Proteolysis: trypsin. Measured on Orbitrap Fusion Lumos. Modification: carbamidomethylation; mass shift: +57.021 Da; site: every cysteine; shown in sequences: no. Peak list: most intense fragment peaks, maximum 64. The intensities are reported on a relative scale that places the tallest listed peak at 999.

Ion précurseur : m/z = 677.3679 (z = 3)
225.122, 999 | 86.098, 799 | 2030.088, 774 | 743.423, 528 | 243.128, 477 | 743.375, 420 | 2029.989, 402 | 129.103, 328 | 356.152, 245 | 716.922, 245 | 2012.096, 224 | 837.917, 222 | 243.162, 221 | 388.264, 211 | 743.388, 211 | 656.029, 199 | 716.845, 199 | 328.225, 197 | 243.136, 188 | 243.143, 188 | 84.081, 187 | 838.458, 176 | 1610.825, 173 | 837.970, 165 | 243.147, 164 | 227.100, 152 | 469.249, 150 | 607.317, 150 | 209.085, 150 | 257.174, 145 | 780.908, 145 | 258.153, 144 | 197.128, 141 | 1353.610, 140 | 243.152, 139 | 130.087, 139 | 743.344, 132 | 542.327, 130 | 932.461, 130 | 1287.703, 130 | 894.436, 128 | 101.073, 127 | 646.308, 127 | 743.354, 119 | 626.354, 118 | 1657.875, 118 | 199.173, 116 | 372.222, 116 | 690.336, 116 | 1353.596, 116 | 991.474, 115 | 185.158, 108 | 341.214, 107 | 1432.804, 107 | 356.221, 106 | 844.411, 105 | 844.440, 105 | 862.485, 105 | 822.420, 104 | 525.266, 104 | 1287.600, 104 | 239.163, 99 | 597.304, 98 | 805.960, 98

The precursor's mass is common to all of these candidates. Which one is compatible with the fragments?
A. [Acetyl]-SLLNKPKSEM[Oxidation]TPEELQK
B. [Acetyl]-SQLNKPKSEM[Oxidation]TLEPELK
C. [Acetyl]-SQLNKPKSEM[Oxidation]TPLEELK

Best fit: A
b and y ions that find a matching peak: 11 for A, 1 for B and 1 for C.

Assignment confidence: 99%
Peaks accounted for:
ion	m/z
y3	388.264
y6	743.388
y7	844.440
y8	991.474
y12(2+)	716.845
y13(2+)	780.908
y14(2+)	837.917
y15(2+)	894.436
b2	243.136
b3	356.221
b11	1287.703
y1-H2O	129.103
y1-NH3	130.087
y2-NH3	258.153
y14-CH4SO	1610.825
y14-NH3	1657.875
b2-H2O	225.122
a3	328.225
precursor-CH4SO(3+)	656.029
internal LLN	341.214
imm. K-NH3	84.081
imm. L/I	86.098
imm. Q	101.073